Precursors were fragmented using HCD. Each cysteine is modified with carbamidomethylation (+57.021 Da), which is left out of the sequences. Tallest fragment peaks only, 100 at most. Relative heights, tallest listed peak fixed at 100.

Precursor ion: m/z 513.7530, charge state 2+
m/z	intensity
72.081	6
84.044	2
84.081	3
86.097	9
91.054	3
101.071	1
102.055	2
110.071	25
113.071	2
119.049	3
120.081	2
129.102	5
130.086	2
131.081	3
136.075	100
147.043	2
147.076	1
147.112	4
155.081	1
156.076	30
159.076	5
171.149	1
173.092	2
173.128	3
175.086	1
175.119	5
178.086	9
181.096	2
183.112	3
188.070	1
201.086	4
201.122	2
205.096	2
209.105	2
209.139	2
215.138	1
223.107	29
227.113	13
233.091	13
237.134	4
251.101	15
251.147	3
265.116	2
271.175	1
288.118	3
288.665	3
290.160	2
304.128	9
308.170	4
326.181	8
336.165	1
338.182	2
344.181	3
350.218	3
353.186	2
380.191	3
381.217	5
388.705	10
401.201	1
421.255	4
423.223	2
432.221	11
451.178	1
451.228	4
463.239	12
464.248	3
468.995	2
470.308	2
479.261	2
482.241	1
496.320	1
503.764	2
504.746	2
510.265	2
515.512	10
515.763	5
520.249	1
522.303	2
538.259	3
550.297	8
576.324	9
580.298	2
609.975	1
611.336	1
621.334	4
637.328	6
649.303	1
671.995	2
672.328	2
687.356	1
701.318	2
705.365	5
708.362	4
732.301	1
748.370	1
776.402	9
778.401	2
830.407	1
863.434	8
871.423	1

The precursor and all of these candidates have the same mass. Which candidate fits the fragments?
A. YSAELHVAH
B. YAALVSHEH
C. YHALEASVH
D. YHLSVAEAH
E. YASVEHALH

Result: A, YSAELHVAH. Matched b and y ions stand at 16 for A, 4 for B, 4 for C, 5 for D and 6 for E.

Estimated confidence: 0.99
Explained peaks:
mz,ion
156.08,y1 +H
227.11,y2 +A
326.18,y3 +V
463.24,y4 +H
576.32,y5 +L
288.67,y5^2
705.37,y6 +E
353.19,y6^2
776.40,y7 +A
388.71,y7^2
863.43,y8 +S
432.22,y8^2
251.10,b2 +YS
451.18,b4 +AE
701.32,b6 +LH
871.42,b8 +VA
308.17,y3-18
687.36,y6-18
344.18,y6-18^2
233.09,b2-18
304.13,b3-18
223.11,a2
504.75,precursor-18^2
131.08,int(SA-28)
159.08,int(SA)
173.09,int(AE-28)
201.09,int(AE)
209.14,int(HV-28)
237.13,int(HV)
251.15,int(LH)
288.12,int(SAE)
350.22,int(LHV)
380.19,int(ELH)
401.20,int(SAEL)
421.26,int(LHVA)
451.23,int(AELH)
479.26,int(ELHV)
72.08,V immonium
84.04,E-18 immonium
86.10,L/I immonium
102.06,E immonium
110.07,H immonium
136.08,Y immonium